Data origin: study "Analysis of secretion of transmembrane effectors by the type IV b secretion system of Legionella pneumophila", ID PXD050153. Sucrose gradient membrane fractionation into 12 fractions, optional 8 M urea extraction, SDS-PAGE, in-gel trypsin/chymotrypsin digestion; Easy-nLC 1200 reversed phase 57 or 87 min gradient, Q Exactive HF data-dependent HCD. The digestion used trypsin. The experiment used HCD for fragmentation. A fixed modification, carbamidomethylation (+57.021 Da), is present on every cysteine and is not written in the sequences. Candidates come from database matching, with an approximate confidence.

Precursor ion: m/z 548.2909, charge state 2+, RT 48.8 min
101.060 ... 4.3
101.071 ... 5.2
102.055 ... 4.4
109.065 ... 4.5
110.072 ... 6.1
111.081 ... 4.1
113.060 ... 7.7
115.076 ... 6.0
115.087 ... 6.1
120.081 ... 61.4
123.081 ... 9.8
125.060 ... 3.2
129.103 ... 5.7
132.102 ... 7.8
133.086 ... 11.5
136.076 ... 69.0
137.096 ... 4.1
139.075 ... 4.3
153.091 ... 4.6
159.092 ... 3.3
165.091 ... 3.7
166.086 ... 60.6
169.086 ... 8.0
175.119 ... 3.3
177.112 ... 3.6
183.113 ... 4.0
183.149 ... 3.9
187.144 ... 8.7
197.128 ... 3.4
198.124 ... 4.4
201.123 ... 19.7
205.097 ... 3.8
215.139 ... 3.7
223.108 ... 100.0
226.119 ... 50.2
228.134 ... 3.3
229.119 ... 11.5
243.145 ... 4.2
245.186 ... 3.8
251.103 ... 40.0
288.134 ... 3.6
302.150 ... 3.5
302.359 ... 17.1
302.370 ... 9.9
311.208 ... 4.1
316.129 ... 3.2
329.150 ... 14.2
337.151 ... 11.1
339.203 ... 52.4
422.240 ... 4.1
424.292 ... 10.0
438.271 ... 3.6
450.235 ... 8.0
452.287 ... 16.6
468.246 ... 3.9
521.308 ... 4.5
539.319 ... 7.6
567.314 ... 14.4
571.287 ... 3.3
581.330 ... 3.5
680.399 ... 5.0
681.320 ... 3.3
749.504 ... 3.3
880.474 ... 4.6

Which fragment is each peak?
y1 = 166.086, y2 = 329.150, b2 = 229.119, b5 = 567.314, b6 = 680.399, a2 = 201.123, a5 = 539.319, internal-PQL = 339.203, internal-PQLI = 452.287, internal-EPQL = 468.246, imm(Q) = 101.071, imm(E) = 102.055, imm(F) = 120.081, imm(Y) = 136.076

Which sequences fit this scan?
VEPQLISYF (0.98)

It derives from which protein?
Lipoprotein (lssA, Q83XL0), residues 50 to 58 (shared; other genes: 3).

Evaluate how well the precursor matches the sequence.
Theory gives m/z 548.2897; the error is then +2.2 ppm.

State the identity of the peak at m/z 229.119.
At m/z 229.119 the ion is b2, which denotes the first 2 residues (VE), charge 1+.

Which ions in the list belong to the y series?
y1 and y2.